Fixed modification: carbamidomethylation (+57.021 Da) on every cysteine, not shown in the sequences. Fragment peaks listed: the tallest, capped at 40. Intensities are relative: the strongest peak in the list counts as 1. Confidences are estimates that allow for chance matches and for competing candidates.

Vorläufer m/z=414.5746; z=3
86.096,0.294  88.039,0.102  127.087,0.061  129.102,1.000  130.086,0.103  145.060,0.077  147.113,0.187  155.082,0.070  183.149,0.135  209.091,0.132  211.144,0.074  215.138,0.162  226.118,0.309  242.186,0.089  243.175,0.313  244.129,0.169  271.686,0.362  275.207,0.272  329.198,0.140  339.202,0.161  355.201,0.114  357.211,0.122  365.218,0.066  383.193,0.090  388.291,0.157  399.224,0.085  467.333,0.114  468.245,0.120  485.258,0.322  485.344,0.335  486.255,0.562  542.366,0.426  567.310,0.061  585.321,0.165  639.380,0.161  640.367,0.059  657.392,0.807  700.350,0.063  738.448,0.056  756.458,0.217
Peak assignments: {"147.113": "y1", "275.207": "y2", "388.291": "y3", "485.344": "y4", "243.175": "y4++", "542.366": "y5", "271.686": "y5++", "657.392": "y6", "329.198": "y6++", "756.458": "y7", "244.129": "b2", "357.211": "b3", "486.255": "b4", "585.321": "b5", "700.350": "b6", "129.102": "y1-H2O", "130.086": "y1-NH3", "467.333": "y4-H2O", "640.367": "y6-NH3", "226.118": "b2-H2O", "339.202": "b3-H2O", "468.245": "b4-H2O", "567.310": "b5-H2O", "88.039": "a1", "127.087": "int GP-CO", "155.082": "int GP", "183.149": "int PI-CO", "211.144": "int PI", "242.186": "int KL", "383.193": "int N[Deamidated]GPI", "86.096": "imm(L/I)"}
Candidates, best first:
1. DKLEVN[Deamidated]GPIKK (confidence 0.99)
Chemical formula: C55H96N14O18
Error: -0.6 ppm
Explained intensity: 86%
Cleavages seen: 9 of 10
Protein match: CENP-V/GFA domain-containing protein (SMACR_06573, A0A8S8ZSD7)
Residues: 50-60
Organism: Sordaria macrospora
Residues whose order the peaks leave open: D1-K2

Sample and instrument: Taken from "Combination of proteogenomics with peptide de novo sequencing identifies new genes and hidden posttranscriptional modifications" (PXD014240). The specimen is from Sordaria macrospora. Recorded for this sample: strain: R19027 (wild type); genotype: wild type; genome: PRJNA391581; material: mycelium; time: 7 days; medium: BMM liquid medium; method: trypsin digestion, pH 8. Enzyme used for proteolysis: trypsin.